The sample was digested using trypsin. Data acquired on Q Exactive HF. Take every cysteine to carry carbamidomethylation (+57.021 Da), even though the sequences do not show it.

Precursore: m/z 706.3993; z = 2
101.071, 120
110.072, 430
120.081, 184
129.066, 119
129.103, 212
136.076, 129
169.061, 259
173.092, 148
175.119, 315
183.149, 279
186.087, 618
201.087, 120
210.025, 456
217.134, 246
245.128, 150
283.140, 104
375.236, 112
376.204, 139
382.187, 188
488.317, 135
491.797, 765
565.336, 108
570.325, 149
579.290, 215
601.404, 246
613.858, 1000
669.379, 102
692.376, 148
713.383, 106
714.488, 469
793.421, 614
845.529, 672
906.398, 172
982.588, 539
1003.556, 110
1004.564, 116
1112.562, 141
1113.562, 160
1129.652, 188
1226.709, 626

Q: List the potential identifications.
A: GQPFHMLLLLSR, 99%

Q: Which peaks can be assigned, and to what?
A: imm Q 101.071, imm H 110.072, imm F 120.081, b2-NH3 169.061, y1 175.119, b2 186.087, y2-NH3 245.128, b3 283.140, y3 375.236, int(PFH) 382.187, y4 488.317, y8++ 491.797, y9++ 565.336, y5 601.404, y10++ 613.858, y11-NH3++ 669.379, y6 714.488, y7 845.529, y8 982.588, y9 1129.652, y10 1226.709